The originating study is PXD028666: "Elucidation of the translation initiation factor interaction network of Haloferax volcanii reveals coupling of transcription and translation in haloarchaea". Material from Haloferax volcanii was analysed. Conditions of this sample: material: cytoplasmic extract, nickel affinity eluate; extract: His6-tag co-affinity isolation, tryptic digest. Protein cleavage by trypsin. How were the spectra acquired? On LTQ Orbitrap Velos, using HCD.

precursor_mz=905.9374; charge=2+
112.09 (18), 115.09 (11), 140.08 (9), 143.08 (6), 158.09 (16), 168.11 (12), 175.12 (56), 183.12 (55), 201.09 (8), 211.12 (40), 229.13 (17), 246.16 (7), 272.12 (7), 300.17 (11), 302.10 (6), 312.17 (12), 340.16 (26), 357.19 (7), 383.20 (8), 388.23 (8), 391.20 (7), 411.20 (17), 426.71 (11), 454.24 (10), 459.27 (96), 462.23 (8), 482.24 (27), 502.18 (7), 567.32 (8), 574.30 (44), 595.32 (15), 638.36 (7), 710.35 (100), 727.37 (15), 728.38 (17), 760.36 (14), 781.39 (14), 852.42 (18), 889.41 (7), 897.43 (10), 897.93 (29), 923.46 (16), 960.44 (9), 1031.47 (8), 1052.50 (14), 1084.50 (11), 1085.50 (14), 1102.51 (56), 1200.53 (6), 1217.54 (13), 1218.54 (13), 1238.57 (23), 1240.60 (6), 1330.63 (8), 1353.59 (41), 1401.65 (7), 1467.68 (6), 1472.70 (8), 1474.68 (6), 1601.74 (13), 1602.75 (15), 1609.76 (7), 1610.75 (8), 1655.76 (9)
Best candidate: RAEAAIDAAAE[Dehydrated]ADDAAAAR, 0.30; RAE[Dehydrated]AAIDAAAEADDAAAAR, 0.20; RAEAAID[Dehydrated]AAAEADDAAAAR, 0.20; RAEAAIDAAAEAD[Dehydrated]DAAAAR, 0.10; something else, 0.20
Peak annotations under the best match: 710.35 (b7-NH3), 459.27 (y5), 175.12 (y1), 574.30 (y6), 211.12 (b2-NH3), 482.24 (b5-NH3), 340.16 (b3-NH3), 112.09 (Imm-R-NH3), 852.42 (b9-NH3), 229.13 (y2-NH3), 411.20 (b4-NH3), 923.46 (b10-NH3), 158.09 (y1-NH3), 595.32 (b6-NH3), 727.37 (b7), 760.36 (y8), 1085.50 (y12 13C), 781.39 (b8-NH3), 300.17 (y3-NH3), 1084.50 (y12), 426.71 (b9-NH3++), 115.09 (internal AA-CO), 462.23 (b10-NH3++), 388.23 (y4), 201.09 (internal AE), 246.16 (y2), 357.19 (b3), 272.12 (internal AEA), 302.10 (internal ADD), 143.08 (internal AA)